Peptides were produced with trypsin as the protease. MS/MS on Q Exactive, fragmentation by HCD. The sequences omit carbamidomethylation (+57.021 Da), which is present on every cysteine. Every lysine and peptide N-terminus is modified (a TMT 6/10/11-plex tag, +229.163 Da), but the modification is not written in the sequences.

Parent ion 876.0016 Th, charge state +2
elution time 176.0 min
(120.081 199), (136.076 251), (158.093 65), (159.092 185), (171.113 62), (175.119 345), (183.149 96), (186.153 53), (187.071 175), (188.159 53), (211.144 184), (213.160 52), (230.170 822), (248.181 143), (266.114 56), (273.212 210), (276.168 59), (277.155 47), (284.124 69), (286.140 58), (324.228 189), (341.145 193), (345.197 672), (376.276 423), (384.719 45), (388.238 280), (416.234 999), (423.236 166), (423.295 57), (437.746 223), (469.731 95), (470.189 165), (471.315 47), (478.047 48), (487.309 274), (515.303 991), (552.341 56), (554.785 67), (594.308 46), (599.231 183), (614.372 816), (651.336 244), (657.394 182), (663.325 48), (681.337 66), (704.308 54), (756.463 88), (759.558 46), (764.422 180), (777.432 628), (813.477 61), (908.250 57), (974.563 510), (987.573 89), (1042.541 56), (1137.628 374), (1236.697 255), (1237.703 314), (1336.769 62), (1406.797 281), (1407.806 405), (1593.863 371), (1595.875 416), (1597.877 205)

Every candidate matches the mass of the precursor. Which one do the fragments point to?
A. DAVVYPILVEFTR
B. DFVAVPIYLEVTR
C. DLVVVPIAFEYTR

It's A: DAVVYPILVEFTR.

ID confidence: firm, 99%
Fragment annotation: 120.081 Imm-F; 136.076 Imm-Y; 158.093 y1-NH3+; 171.113 AV internal; 175.119 y1+; 183.149 PI-CO internal; 211.144 PI internal; 213.160 LV internal; 230.170 whole tag; 276.168 y2+; 324.228 PIL internal; 345.197 b1+; 388.238 a2+; 416.234 b2+; 423.236 y3+; 423.295 PILV internal; 487.309 a3+; 515.303 b3+; 552.341 PILVE internal; 614.372 b4+; 651.336 y5+; 764.422 y6+; 777.432 b5+; 974.563 y8+; 987.573 b7+; 1137.628 y9+; 1236.697 y10+; 1237.703 y10+ 13C; 1406.797 y12+; 1407.806 y12+ 13C